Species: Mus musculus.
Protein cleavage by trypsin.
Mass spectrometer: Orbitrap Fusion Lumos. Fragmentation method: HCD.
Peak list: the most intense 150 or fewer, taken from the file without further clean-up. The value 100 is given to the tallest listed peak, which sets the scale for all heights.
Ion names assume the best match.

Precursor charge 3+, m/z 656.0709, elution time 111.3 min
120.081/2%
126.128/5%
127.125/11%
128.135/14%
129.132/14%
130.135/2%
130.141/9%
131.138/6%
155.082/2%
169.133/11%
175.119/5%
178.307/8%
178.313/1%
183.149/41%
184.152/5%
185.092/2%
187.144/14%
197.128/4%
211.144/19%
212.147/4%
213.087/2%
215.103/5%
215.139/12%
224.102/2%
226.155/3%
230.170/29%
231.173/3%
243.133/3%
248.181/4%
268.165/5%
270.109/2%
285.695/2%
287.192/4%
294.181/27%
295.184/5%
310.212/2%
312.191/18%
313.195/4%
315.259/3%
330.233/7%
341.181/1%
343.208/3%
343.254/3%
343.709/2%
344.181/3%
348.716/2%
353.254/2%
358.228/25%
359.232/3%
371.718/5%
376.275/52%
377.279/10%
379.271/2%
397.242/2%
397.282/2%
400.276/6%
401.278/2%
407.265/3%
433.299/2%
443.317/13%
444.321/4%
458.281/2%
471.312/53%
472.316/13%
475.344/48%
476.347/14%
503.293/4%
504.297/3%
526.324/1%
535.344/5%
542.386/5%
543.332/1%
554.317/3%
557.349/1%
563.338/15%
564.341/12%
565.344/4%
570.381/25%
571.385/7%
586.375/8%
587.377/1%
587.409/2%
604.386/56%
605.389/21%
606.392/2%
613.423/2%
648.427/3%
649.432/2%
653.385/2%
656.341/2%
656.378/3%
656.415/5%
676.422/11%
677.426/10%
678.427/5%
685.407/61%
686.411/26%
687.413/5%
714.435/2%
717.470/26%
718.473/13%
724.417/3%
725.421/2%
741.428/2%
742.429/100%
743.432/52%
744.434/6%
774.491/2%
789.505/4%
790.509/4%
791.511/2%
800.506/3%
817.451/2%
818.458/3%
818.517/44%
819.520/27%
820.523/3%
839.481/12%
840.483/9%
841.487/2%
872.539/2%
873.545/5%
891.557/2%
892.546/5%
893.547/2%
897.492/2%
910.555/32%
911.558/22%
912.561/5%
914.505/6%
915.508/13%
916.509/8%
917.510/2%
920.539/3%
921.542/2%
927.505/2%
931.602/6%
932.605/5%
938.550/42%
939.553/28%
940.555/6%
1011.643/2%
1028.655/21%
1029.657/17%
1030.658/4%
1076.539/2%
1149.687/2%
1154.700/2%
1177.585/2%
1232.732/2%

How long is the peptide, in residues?
Peptide length = 15 residues.

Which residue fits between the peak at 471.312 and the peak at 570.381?
Subtraction gives 99.069, which matches the residue mass of valine (V) (99.068).

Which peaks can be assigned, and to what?
  742.429 b6
  685.407 b5
  604.386 y3
  471.312 b3
  743.432 b6 M+1
  376.275 y1
  475.344 y2
  818.517 y5
  938.550 b8
  183.149 internal PI-CO
  910.555 a8
  230.170 tag ion
  939.553 b8 M+1
  819.520 y5 M+1
  294.181 y3-NH3^2+
  686.411 b5 M+1
  717.470 y4
  570.381 b4
  358.228 b2
  911.558 a8 M+1
  1028.655 y7
  605.389 y3 M+1
  211.144 internal PI
  312.191 internal PIT
  1029.657 y7 M+1
  128.135 reporter ion
  187.144 internal IT-CO
  129.132 reporter ion
  476.347 y2 M+1
  443.317 a3
  718.473 y4 M+1
  472.316 b3 M+1
  839.481 b7
  215.139 internal IT
  127.125 reporter ion
  169.133 internal PV-CO
  377.279 y1 M+1
  840.483 b7 M+1
  130.141 reporter ion
  586.375 y3-H2O
  571.385 b4 M+1
  330.233 a2
  931.602 y6
  744.434 b6 M+2
  131.138 reporter ion
  940.555 b8 M+2
  542.386 a4
  215.103 internal VD
  184.152 internal PI-CO M+1
  126.128 reporter ion
  932.605 y6 M+1
  912.561 a8 M+2
  687.413 b5 M+2
  287.192 b1
  197.128 internal PV
  444.321 a3 M+1
  313.195 internal PIT M+1
  1030.658 y7 M+2
  212.147 internal PI M+1
  820.523 y5 M+2
  359.232 b2 M+1
  344.181 internal TIE
  231.173 tag ion M+1
  407.265 internal PVPI
  554.317 internal PITIE
  724.417 b6-H2O
  243.133 internal IE
  800.506 y5-H2O
  920.539 b8-H2O
  921.542 b8-H2O M+1
  841.487 b7 M+2
  155.082 internal GP
  725.421 b6-H2O M+1
  606.392 y3 M+2
  714.435 a6
  310.212 internal VPI
  653.385 internal PITIEV
  270.109 internal DGP
  130.135 reporter ion
  587.377 y3-H2O M+1

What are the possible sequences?
* [TMT6plex]-GAIVDGPVPITIEVK[TMT6plex] [firm]

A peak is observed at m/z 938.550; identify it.
The peak at m/z 938.550 is the ion b8, which here means the first 8 residues (GAIVDGPV), charge 1+.

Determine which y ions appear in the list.
y1, y2, y3, y4, y5, y6 and y7.